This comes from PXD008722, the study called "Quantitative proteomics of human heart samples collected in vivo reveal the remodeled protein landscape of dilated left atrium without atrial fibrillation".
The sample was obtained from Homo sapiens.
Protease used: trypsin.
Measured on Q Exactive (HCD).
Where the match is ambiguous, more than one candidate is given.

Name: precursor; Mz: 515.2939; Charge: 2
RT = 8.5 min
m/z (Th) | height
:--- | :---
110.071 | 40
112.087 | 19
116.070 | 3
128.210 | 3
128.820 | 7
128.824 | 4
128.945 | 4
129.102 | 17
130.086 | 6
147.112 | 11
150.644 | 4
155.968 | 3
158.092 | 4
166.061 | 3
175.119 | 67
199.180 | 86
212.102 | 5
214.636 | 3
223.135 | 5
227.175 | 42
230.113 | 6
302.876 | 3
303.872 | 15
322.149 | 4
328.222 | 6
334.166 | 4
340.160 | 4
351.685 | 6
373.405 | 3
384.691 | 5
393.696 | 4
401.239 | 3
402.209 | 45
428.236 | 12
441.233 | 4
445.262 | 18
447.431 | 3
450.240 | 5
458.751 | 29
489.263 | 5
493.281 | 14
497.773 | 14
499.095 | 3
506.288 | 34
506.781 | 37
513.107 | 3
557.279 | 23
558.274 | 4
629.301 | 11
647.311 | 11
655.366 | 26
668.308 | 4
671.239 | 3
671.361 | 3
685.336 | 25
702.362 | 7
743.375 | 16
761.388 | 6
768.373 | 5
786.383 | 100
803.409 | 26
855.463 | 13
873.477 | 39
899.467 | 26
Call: LLTQENRR - 90%
Precursor error: +0.5 ppm; Bond coverage: 5 of 7; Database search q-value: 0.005; Protein: Glycogen debranching enzyme (AGL, P35573); Order taken from the database: Q4-E5, N6-R7
Annotated peaks: 112.087 = R-17 immonium, 158.092 = y1-17, 175.119 = y1, 199.180 = a2, 212.102 = internal TQ-18, 227.175 = b2, 230.113 = internal TQ, 328.222 = b3, 351.685 = y5^2, 393.696 = y6-17^2, 402.209 = y6^2, 428.236 = b7^2, 445.262 = y3, 450.240 = y7-17^2, 458.751 = y7^2, 506.288 = p-18^2, 506.781 = p-17^2, 557.279 = y4-17, 685.336 = y5-17, 702.362 = y5, 786.383 = y6-17, 803.409 = y6, 855.463 = b7, 899.467 = y7-17